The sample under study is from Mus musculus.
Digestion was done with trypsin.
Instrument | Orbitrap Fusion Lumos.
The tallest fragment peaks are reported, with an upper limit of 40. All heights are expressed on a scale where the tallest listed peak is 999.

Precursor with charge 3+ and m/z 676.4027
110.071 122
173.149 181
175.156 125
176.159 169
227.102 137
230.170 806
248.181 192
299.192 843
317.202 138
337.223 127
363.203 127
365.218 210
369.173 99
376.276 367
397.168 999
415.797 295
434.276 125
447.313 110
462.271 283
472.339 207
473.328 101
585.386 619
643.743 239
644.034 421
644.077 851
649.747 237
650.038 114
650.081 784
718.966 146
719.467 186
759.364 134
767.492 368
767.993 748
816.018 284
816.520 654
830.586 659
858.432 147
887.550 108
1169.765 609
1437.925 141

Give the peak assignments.
376.276 is y1, 830.586 is y3, 415.797 is y3(2+), 472.339 is y4(2+), 1169.765 is y6, 585.386 is y6(2+), 718.966 is y9(2+), 767.492 is y10(2+), 816.018 is y11(2+), 397.168 is b1, 759.364 is b5, 858.432 is b6, 369.173 is a1, 643.743 is p-H3PO4(3+), 363.203 is internal PPPA, 365.218 is internal PPAV, 462.271 is internal PPPAV, 230.170 is whole tag, 719.467 is y9(2+) M+1

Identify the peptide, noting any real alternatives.
[TMT6plex]-S[Phospho]PPPAVPEIPK[TMT6plex]K[TMT6plex]
Confidence: 99%